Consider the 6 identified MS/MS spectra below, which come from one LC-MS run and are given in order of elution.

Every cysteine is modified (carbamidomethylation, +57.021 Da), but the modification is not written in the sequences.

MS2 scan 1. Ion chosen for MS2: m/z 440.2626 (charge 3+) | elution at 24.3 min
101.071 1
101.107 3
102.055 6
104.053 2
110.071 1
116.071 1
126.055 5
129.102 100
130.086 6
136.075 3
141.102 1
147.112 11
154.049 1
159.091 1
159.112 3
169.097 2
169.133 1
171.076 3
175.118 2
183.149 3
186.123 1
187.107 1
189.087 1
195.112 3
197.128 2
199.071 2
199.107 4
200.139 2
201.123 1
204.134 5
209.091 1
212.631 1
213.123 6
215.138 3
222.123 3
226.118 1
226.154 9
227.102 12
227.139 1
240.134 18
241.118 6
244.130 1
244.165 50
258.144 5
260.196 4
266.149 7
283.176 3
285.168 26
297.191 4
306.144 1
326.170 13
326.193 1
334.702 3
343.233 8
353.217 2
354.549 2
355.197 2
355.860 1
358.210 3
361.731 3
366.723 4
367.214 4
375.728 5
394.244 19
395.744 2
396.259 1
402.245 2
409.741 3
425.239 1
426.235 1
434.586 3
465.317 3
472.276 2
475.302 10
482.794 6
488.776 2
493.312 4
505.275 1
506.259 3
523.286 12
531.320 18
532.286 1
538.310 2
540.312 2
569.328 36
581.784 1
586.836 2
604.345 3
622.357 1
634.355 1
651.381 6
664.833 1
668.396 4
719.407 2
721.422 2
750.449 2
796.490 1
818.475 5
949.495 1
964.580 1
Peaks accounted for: 101.107 (a1) | 102.055 (imm E) | 129.102 (y1-H2O) | 130.086 (y1-NH3) | 147.112 (y1) | 169.097 (b3-H2O^2+) | 169.133 (internal VP-CO) | 195.112 (internal PP) | 197.128 (internal VP) | 199.107 (internal EP-CO) | 200.139 (internal AK) | 209.091 (internal EP-H2O) | 226.154 (y2-H2O) | 227.102 (internal EP) | 227.139 (y2-NH3) | 240.134 (b2-H2O) | 241.118 (b2-NH3) | 244.165 (y2) | 258.144 (b2) | 266.149 (internal PPA) | 285.168 (y5^2+) | 297.191 (internal PAK) | 326.170 (internal VPE) | 326.193 (b6^2+) | 334.702 (y6^2+) | 343.233 (y3) | 354.549 (y10^3+) | 355.197 (b3) | 366.723 (b7-H2O^2+) | 367.214 (b7-NH3^2+) | 375.728 (b7^2+) | 394.244 (internal PPAK) | 396.259 (internal PAKV) | 425.239 (internal VPEV) | 434.586 (parent-NH3^3+) | 472.276 (y4) | 482.794 (y9^2+) | 488.776 (b9^2+) | 493.312 (internal PPAKV) | 505.275 (b5-H2O) | 506.259 (b5-NH3) | 523.286 (b5) | 531.320 (y10^2+) | 538.310 (b10^2+) | 569.328 (y5) | 586.836 (b11^2+) | 622.357 (internal PAKVPE) | 634.355 (b6-NH3) | 651.381 (b6) | 668.396 (y6) | 750.449 (b7) | 796.490 (y7) | 964.580 (y9)
Interpretation: KEPPAKVPEVPK
Estimated confidence: 99%
Other possibilities: nothing close
Formula: C61H103N15O17 | Share of listed intensity explained: 80%

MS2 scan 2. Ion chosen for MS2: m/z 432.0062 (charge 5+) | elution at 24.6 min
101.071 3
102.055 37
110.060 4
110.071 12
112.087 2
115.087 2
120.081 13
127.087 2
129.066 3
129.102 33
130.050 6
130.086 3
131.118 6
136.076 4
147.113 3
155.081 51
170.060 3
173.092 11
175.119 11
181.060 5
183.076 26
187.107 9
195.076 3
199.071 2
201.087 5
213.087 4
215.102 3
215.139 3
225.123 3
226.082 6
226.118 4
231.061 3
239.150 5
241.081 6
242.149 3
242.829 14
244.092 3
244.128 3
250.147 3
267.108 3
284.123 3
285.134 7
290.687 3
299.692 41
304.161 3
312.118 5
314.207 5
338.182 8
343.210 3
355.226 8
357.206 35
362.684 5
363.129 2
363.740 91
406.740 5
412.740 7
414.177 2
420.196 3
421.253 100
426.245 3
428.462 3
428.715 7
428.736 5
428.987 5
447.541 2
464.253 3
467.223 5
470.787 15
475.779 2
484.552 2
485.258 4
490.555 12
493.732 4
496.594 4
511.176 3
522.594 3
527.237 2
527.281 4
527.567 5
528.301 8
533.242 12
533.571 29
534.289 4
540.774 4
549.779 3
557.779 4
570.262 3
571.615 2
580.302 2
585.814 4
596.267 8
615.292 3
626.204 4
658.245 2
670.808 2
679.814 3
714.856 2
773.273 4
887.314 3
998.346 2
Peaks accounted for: 102.055 (a1) | 110.071 (imm H) | 112.087 (imm R-NH3) | 120.081 (imm F) | 129.102 (y1-H2O) | 130.086 (y1-NH3) | 147.113 (y1) | 173.092 (a2) | 183.076 (b2-H2O) | 187.107 (internal DV-CO) | 201.087 (b2) | 215.102 (internal DV) | 226.082 (internal EN-H2O) | 231.061 (internal DD) | 242.829 (y6^3+) | 244.092 (internal EN) | 267.108 (internal HE) | 285.134 (internal FH) | 312.118 (b3-H2O) | 314.207 (y5^2+) | 355.226 (y6-NH3^2+) | 363.740 (y6^2+) | 412.740 (y7-NH3^2+) | 414.177 (internal FHE) | 421.253 (y7^2+) | 470.787 (y8^2+) | 511.176 (internal HEED) | 522.594 (y13^3+) | 528.301 (y9^2+) | 571.615 (y14^3+) | 585.814 (y10^2+) | 714.856 (y12^2+)
Interpretation: EAENFHEEDDVDVRPARK
Estimated confidence: 99%
Other possibilities: nothing close
Formula: C90H138N28O34 | Share of listed intensity explained: 52%

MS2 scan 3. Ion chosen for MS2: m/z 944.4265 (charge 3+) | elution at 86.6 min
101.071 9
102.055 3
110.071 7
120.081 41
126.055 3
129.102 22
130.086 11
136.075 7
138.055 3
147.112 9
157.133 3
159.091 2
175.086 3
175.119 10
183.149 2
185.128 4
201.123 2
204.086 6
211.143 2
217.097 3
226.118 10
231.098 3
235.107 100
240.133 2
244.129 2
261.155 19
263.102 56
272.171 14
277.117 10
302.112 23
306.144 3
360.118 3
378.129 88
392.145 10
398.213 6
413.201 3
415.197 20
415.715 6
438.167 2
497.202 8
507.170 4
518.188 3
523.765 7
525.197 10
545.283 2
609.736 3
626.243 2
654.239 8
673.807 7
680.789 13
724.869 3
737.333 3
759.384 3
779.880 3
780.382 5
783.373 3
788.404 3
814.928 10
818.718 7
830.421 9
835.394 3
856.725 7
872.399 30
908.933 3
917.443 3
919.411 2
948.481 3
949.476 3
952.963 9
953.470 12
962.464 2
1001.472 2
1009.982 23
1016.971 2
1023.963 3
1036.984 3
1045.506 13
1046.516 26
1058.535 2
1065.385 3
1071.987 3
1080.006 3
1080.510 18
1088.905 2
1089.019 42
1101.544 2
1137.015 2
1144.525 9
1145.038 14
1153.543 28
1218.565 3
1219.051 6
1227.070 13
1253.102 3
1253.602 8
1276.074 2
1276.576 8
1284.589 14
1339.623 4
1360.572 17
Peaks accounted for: 101.071 (imm Q) | 102.055 (imm E) | 110.071 (imm H) | 120.081 (imm F) | 129.102 (y1-H2O) | 130.086 (y1-NH3) | 147.112 (y1) | 235.107 (a2) | 244.129 (y2-NH3) | 261.155 (y2) | 263.102 (b2) | 277.117 (internal FE) | 360.118 (b3-H2O) | 378.129 (b3) | 392.145 (internal DFE) | 398.213 (y3) | 415.715 (y6^2+) | 497.202 (a4) | 525.197 (b4) | 545.283 (y4) | 626.243 (a5) | 654.239 (b5) | 779.880 (y12^2+) | 780.382 (y12^2+ isotope) | 830.421 (y6) | 856.725 (y21^3+) | 908.933 (y14-NH3^2+) | 917.443 (y14^2+) | 952.963 (y15^2+) | 953.470 (y15^2+ isotope) | 1001.472 (y16-NH3^2+) | 1009.982 (y16^2+) | 1036.984 (y17-NH3^2+) | 1045.506 (y17^2+) | 1058.535 (y8) | 1080.006 (y18-H2O^2+) | 1080.510 (y18-NH3^2+) | 1089.019 (y18^2+) | 1144.525 (y19-H2O^2+) | 1153.543 (y19^2+) | 1218.565 (y20-NH3^2+) | 1227.070 (y20^2+) | 1276.074 (y21-NH3^2+) | 1276.576 (y21-NH3^2+ isotope) | 1284.589 (y21^2+)
Interpretation: DFDFESANAQFNKEEIDREFHNK as its M+1 isotope
Estimated confidence: 90%
Other possibilities: nothing close
Formula: C124H176N34O43 | Share of listed intensity explained: 66%

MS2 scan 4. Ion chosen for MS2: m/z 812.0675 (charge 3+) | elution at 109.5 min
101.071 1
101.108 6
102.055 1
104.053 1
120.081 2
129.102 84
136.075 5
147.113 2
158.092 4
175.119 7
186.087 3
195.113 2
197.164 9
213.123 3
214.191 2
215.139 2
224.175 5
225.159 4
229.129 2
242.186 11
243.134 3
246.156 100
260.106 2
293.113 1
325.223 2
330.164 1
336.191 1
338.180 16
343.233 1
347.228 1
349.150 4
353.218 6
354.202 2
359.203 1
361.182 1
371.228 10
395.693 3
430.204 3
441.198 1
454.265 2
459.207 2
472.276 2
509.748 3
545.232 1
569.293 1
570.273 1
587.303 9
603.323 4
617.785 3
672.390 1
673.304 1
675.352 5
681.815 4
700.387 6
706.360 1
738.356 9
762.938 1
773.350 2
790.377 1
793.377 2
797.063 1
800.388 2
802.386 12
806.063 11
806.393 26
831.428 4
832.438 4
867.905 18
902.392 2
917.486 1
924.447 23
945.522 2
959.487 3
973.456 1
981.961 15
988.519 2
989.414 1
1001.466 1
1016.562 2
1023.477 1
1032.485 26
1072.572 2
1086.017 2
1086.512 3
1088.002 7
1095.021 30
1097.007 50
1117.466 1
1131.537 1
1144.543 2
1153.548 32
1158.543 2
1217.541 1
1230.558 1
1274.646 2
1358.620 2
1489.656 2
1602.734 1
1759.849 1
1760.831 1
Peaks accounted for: 101.071 (imm Q) | 101.108 (a1) | 102.055 (imm E) | 104.053 (imm M) | 158.092 (y1-NH3) | 175.119 (y1) | 214.191 (a2) | 215.139 (internal LE-CO) | 224.175 (b2-H2O) | 225.159 (b2-NH3) | 229.129 (y2-NH3) | 242.186 (b2) | 243.134 (internal LE) | 246.156 (y2) | 260.106 (internal MQ) | 330.164 (internal TDL) | 338.180 (y6^2+) | 343.233 (a3) | 353.218 (b3-H2O) | 354.202 (b3-NH3) | 361.182 (y3) | 371.228 (b3) | 395.693 (y7^2+) | 430.204 (internal DASR) | 454.265 (b4-H2O) | 459.207 (internal LETD) | 472.276 (b4) | 509.748 (y9^2+) | 569.293 (b5-H2O) | 570.273 (b5-NH3) | 587.303 (b5) | 617.785 (y11^2+) | 672.390 (a6) | 673.304 (y12-NH3^2+) | 675.352 (y6) | 681.815 (y12^2+) | 700.387 (b6) | 738.356 (y13^2+) | 773.350 (y7-NH3) | 790.377 (y7) | 793.377 (y14-H2O^2+) | 802.386 (y14^2+) | 806.063 (parent-H2O^3+) | 806.393 (parent-NH3^3+) | 831.428 (b7) | 832.438 (b7 isotope) | 867.905 (y15^2+) | 902.392 (y8-NH3) | 924.447 (y16^2+) | 959.487 (b8) | 973.456 (y17-NH3^2+) | 981.961 (y17^2+) | 1001.466 (y9-NH3) | 1023.477 (y18-H2O^2+) | 1032.485 (y18^2+) | 1072.572 (b9) | 1086.017 (b19-H2O^2+) | 1086.512 (b19-NH3^2+) | 1088.002 (y19-H2O^2+) | 1095.021 (b19^2+) | 1097.007 (y19^2+) | 1144.543 (y20-H2O^2+) | 1153.548 (y20^2+) | 1217.541 (y11-NH3) | 1759.849 (b15)
Interpretation: KLETDLMQLQSEVEDASRDAR
Estimated confidence: 99%
Other possibilities: nothing close
Formula: C99H168N30O39S | Share of listed intensity explained: 78%

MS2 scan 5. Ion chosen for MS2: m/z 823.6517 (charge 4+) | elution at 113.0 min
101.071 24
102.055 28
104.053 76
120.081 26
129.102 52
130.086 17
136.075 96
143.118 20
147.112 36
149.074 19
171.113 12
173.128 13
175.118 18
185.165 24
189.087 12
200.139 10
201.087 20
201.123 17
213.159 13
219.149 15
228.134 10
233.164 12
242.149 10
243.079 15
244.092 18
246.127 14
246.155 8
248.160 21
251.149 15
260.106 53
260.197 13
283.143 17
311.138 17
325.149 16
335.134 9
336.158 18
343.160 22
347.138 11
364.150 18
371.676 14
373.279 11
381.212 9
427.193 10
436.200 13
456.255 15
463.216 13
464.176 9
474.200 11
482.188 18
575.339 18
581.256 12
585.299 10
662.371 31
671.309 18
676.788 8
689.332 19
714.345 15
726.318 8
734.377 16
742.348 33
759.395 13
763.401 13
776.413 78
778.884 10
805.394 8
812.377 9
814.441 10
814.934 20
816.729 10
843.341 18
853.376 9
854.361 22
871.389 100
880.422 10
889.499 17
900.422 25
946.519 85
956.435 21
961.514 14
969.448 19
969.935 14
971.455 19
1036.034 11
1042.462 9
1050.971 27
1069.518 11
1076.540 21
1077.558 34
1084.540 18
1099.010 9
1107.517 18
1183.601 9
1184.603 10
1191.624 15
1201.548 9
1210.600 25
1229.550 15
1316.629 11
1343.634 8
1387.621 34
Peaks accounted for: 101.071 (imm Q) | 102.055 (imm E) | 104.053 (imm M) | 129.102 (y1-H2O) | 130.086 (y1-NH3) | 136.075 (imm Y) | 147.112 (y1) | 260.197 (y2) | 373.279 (y3) | 575.339 (y5) | 662.371 (y6) | 763.401 (y14^2+) | 776.413 (y7) | 854.361 (b7) | 889.499 (y8) | 946.519 (y9) | 969.935 (b18^2+) | 1042.462 (b19-H2O^2+) | 1076.540 (y20-NH3^2+) | 1077.558 (y10) | 1099.010 (b20-H2O^2+) | 1210.600 (y23-H2O^2+)
Interpretation: [-17.0265]-QREEQAEPDGTEVADKTAYLMGLNSSDLLK
Estimated confidence: 90%
Other possibilities: nothing close
Formula: C139H223N37O53S | Share of listed intensity explained: 36%

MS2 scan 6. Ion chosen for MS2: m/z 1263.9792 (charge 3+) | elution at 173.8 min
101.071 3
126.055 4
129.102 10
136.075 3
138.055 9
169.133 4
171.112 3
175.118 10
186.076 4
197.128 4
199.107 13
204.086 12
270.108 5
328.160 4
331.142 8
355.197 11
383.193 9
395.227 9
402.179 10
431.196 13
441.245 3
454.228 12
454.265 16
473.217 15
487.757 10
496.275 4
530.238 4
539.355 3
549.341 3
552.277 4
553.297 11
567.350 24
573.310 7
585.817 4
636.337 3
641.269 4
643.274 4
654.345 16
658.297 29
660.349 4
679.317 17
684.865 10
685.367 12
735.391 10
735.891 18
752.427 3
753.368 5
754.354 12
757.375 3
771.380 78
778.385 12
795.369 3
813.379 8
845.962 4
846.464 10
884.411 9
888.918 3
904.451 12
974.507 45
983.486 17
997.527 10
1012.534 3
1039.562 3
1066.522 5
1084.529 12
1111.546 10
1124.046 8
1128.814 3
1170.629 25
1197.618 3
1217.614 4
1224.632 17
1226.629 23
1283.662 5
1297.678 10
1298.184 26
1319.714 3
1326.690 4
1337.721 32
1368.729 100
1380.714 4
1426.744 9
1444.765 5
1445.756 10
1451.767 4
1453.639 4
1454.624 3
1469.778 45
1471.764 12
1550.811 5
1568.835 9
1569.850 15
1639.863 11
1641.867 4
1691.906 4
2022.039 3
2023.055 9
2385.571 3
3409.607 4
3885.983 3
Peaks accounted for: 101.071 (imm Q) | 169.133 (internal PV-CO) | 171.112 (internal GL) | 175.118 (y1) | 197.128 (internal PV) | 199.107 (internal PT) | 270.108 (internal PDG) | 328.160 (internal QAAG) | 331.142 (b3) | 383.193 (internal PDGL) | 395.227 (internal PTPV) | 402.179 (b4) | 431.196 (internal PTMT) | 454.228 (internal PDGLA) | 454.265 (internal PATAL) | 473.217 (b5) | 487.757 (y9^2+) | 530.238 (b6) | 549.341 (internal PVPVVG) | 553.297 (internal PDGLAV) | 567.350 (internal PATALL) | 585.817 (y11^2+) | 636.337 (y12^2+) | 641.269 (b7-NH3) | 643.274 (internal PTMTPD) | 658.297 (b7) | 679.317 (y6) | 684.865 (y13^2+) | 685.367 (y13^2+ isotope) | 735.391 (y14^2+) | 735.891 (y14^2+ isotope) | 753.368 (b8-H2O) | 754.354 (b8-NH3) | 771.380 (b8) | 778.385 (y7) | 974.507 (y9) | 1111.546 (b12) | 1170.629 (y11) | 1217.614 (y24-H2O^2+) | 1224.632 (b13) | 1226.629 (y24^2+) | 1319.714 (b14-H2O) | 1337.721 (b14) | 1368.729 (y13) | 1451.767 (y14-H2O) | 1469.778 (y14) | 1568.835 (y15) | 1569.850 (y15 isotope) | 1639.863 (y16)
Interpretation: AMQAAGQIPATALLPTMTPDGLAVTPTPVPVVGSQMTR as its M+1 isotope
Estimated confidence: 90%
Other possibilities: nothing close
Formula: C165H278N44O51S3 | Share of listed intensity explained: 69%

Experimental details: Material from Homo sapiens was analysed. Recorded for this sample: method: strong cation exchange fractionation; extract: strong cation exchange peptide fraction; fraction: SCX fraction 5. Protein cleavage by trypsin. Ions fragmented via HCD.